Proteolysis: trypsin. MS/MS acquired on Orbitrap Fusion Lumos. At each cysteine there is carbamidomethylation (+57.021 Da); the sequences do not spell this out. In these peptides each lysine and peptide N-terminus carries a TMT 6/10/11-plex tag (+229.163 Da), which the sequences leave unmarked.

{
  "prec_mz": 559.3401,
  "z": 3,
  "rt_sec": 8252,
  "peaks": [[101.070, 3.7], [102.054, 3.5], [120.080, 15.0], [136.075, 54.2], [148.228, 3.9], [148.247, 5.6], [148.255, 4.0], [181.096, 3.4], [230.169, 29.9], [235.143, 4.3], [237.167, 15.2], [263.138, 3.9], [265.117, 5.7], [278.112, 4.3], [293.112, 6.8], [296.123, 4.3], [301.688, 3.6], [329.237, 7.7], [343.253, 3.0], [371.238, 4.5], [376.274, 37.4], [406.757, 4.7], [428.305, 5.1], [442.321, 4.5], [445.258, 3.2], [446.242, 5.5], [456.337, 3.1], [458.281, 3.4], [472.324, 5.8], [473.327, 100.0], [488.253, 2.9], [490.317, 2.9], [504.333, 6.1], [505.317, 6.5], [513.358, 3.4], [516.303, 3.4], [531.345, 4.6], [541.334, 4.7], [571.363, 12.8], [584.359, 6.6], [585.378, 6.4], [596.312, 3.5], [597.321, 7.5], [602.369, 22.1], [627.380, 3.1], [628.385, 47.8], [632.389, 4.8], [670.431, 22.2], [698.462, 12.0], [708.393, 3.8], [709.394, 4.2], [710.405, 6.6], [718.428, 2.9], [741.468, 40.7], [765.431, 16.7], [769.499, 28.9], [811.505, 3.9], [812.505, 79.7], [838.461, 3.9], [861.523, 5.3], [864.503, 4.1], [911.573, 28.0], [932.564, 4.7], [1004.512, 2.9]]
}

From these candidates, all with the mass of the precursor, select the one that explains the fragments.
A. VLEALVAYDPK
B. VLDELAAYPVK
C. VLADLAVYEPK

C, peptide VLADLAVYEPK. Matched b and y fragment ions: 6 for A, 3 for B and 14 for C.

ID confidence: 0.99
Ion assignments: 102.054 is immonium E; 136.075 is immonium Y; 230.169 is intact tag; 235.143 is VY-CO internal; 237.167 is y2^2+; 263.138 is VY internal; 265.117 is YE-CO internal; 293.112 is YE internal; 301.688 is y3^2+; 329.237 is b1; 376.274 is y1; 442.321 is b2; 473.327 is y2; 513.358 is b3; 516.303 is y7-NH3^2+; 584.359 is y3-H2O; 602.369 is y3; 628.385 is b4; 741.468 is b5; 765.431 is y4; 812.505 is b6; 864.503 is y5; 911.573 is b7